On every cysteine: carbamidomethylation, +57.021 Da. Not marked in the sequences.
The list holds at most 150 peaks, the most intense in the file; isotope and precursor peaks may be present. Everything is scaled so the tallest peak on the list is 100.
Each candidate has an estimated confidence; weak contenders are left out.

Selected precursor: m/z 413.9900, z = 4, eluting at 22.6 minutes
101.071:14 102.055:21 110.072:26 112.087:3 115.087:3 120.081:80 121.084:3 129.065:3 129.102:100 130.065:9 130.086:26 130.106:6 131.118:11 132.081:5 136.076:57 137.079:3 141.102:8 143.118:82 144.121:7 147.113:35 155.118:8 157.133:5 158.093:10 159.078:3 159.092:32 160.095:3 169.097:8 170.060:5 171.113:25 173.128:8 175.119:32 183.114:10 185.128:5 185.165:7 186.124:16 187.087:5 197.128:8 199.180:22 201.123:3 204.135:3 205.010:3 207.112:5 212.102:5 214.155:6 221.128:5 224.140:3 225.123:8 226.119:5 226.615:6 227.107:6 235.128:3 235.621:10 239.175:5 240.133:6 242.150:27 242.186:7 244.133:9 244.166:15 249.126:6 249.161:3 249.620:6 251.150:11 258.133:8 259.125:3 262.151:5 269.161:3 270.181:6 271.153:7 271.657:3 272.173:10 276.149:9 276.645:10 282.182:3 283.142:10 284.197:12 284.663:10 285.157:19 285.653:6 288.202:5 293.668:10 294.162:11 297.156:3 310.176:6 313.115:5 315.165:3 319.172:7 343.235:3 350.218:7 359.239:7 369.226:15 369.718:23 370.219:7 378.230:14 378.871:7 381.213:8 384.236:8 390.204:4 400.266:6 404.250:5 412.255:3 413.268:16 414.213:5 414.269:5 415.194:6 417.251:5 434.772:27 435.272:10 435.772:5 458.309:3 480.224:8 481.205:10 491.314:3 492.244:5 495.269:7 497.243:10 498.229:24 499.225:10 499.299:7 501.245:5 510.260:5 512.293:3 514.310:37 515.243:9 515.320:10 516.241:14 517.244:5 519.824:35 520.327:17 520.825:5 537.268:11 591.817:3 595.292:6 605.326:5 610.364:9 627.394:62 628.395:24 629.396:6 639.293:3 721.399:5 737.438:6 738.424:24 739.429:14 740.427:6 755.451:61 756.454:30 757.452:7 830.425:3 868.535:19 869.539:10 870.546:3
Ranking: {"GKNN(+0.98)TVGLIQLNRPK": "50%", "GKN(+0.98)NTVGLIQLNRPK": "45%"}
From protein: Enoyl-CoA hydratase, mitochondrial (ECHS1, P30084)
Taxon: Homo sapiens
Precursor neutral mass: 1651.931 Da
Ions assigned under the best match: 101.071 is imm Q, 112.087 is imm R-NH3, 129.102 is y_1-H2O, 130.086 is y_1-NH3, 130.106 is y_1-H2O 13C, 147.113 is y_1, 169.097 is b_2-NH3, 186.124 is b_2, 244.166 is y_2, 249.620 is b_5-H2O(2+), 270.181 is internal-VGL, 272.173 is a_3, 283.142 is b_3-NH3, 284.197 is internal-GLI, 369.718 is y_6-NH3(2+), 370.219 is y_6-NH3(2+) 13C, 378.230 is y_6(2+), 384.236 is internal-LNR, 400.266 is y_3, 412.255 is internal-GLIQ, 434.772 is y_7(2+), 435.272 is y_7(2+) 13C, 435.772 is y_7(2+) 13C2, 491.314 is y_8(2+), 498.229 is b_5-H2O, 512.293 is internal-QLNR, 514.310 is y_4, 516.241 is b_5, 517.244 is b_5 13C, 519.824 is y_9(2+), 520.327 is y_9(2+) 13C, 520.825 is y_9(2+) 13C2, 610.364 is y_5-NH3, 627.394 is y_5, 628.395 is y_5 13C, 629.396 is y_5 13C2, 738.424 is y_6-NH3, 739.429 is y_6-NH3 13C, 740.427 is y_6-NH3 13C2, 755.451 is y_6, 756.454 is y_6 13C, 757.452 is y_6 13C2, 868.535 is y_7, 869.539 is y_7 13C, 870.546 is y_7 13C2

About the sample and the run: The sample comes from Homo sapiens. The sample: material: breast tumor biopsy tissue; clinical group: breast adenocarcinoma. Proteins were subjected to digestion with trypsin. Acquired with HCD fragmentation.